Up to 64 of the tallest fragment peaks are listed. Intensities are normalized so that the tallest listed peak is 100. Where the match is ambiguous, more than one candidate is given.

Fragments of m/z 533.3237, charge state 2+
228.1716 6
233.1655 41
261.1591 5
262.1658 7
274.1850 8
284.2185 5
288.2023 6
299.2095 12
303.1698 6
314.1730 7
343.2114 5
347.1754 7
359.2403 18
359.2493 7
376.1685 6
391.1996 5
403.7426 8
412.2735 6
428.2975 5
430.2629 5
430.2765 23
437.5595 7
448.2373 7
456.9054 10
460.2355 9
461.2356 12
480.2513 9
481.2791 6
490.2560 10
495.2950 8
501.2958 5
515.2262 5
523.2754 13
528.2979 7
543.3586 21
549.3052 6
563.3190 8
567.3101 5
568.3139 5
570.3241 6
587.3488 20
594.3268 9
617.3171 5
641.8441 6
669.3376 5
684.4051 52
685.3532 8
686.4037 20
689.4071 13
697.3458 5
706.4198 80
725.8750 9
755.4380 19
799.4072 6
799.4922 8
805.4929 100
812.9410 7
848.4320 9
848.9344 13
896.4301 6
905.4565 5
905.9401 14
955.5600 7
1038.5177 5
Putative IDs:
1. LFVYLAALR (confident)
Theoretical neutral mass: 1064.6383 Da; Mass error: -5.1 ppm; Matched intensity: 39%; Bond coverage: 6 of 8; From protein: Multimodular transpeptidase-transglycosylase PBP 1A (pbp1A, A0A0H3C701); Location: 520-528; Taxon: Caulobacter vibrioides
Assigned peaks:
a2 233.17
b2 261.16
y2 288.20
y3 359.24
y4 430.28
y5 543.36
b6-H2O 689.41
y6 706.42
y7 805.49

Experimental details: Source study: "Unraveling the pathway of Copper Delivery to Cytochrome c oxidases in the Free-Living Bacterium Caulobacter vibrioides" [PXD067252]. The sample originates from Caulobacter vibrioides NA1000. Sample details: strain: NA1000; material: whole cells. Proteolysis was carried out with trypsin. MS/MS acquired on timsTOF Pro.